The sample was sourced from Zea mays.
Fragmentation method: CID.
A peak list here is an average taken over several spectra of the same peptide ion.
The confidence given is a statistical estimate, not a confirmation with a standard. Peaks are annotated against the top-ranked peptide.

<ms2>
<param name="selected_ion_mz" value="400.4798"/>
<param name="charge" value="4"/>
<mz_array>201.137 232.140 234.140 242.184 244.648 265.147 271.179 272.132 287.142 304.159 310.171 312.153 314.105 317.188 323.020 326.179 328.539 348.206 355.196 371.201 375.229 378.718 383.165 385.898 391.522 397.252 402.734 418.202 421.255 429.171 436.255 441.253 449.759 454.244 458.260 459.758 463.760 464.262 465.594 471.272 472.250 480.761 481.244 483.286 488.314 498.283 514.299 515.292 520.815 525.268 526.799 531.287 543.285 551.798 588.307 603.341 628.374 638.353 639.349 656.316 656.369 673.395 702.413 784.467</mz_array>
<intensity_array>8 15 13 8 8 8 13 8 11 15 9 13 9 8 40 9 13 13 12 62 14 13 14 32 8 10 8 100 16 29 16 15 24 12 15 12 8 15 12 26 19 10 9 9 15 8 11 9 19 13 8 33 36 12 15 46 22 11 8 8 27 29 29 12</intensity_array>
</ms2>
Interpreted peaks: y2 at 304.159 | b3 at 371.201 | y3 at 418.202 | b8++ at 449.759 | b4-H2O at 454.244 | y8-NH3++ at 463.760 | b4 at 472.250 | a5 at 515.292 | b5-H2O at 525.268 | y4 at 531.287 | b5 at 543.285 | y5 at 588.307 | a6 at 628.374 | b6-H2O at 638.353 | b6-NH3 at 639.349 | b6 at 656.369 | b7 at 784.467
Candidate sequences:
1. RVDTALKNIGINER | secure, 99%
Share of listed intensity explained: 38%